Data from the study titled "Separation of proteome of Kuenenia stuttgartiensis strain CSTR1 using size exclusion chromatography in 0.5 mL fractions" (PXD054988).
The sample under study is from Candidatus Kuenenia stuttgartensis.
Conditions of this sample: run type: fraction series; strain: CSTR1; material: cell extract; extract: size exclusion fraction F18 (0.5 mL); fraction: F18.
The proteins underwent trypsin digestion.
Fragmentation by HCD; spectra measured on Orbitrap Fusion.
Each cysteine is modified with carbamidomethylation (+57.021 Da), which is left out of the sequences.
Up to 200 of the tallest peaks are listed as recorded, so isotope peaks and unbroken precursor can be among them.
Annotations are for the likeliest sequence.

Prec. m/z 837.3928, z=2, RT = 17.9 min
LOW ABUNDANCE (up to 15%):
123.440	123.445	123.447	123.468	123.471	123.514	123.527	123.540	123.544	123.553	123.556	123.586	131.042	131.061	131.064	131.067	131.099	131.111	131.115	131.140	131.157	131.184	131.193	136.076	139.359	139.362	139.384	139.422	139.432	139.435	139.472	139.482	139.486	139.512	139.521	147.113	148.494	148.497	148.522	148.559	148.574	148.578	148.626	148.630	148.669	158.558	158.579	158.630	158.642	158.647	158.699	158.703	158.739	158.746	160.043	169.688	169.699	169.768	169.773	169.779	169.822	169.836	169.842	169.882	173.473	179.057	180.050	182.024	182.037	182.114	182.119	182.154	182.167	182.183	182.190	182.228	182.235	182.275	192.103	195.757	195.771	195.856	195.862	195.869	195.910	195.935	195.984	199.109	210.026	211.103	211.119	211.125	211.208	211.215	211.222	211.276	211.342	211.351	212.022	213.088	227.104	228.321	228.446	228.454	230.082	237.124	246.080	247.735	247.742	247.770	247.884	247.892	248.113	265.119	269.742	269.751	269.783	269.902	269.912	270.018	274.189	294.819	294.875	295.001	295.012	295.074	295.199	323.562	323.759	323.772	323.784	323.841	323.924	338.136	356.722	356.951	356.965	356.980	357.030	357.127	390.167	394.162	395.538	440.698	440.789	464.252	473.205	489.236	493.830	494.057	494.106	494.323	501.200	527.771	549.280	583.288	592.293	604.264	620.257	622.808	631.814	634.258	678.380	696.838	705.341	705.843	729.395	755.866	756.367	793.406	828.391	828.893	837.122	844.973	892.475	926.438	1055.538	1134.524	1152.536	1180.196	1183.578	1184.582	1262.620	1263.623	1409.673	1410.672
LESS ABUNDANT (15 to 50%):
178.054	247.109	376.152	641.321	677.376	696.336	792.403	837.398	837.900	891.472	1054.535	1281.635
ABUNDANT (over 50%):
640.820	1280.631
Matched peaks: 640.820 y11^2+, 1280.631 y11, 837.398 p^2+, 641.321 y11^2+ M+1, 247.109 b2-H2O, 677.376 y6, 696.336 y12-H2O^2+, 837.900 p^2+ M+1, 1054.535 y9, 1281.635 y11 M+1, 792.403 y7, 891.472 y8, 376.152 b3-H2O, 227.104 internal EP, 265.119 b2, 136.076 immonium Y, 705.341 y12^2+, 237.124 a2, 696.838 y12-H2O^2+ M+1, 390.167 internal PEY, 1183.578 y10, 199.109 internal EP-CO, 1409.673 y12, 755.866 y13^2+, 1055.538 y9 M+1, 604.264 internal PEYVD, 678.380 y6 M+1, 892.475 y8 M+1, 828.391 p-H2O^2+, 592.293 y10^2+, 793.406 y7 M+1, 527.771 y9^2+, 631.814 y11-H2O^2+, 1262.620 y11-H2O, 464.252 y4, 394.162 b3, 1410.672 y12 M+1, 147.113 y1, 705.843 y12^2+ M+1, 756.367 y13^2+ M+1, 828.893 p-H2O^2+ M+1, 1263.623 y11-H2O M+1, 1184.582 y10 M+1, 473.205 b4-H2O, 583.288 y10-H2O^2+, 489.236 internal PEYV, 620.257 b5
Top hit: YTEPEYVDGRGPYK
Estimated confidence: 0.99
Error: -1.3 ppm
Precursor neutral mass: 1672.771 Da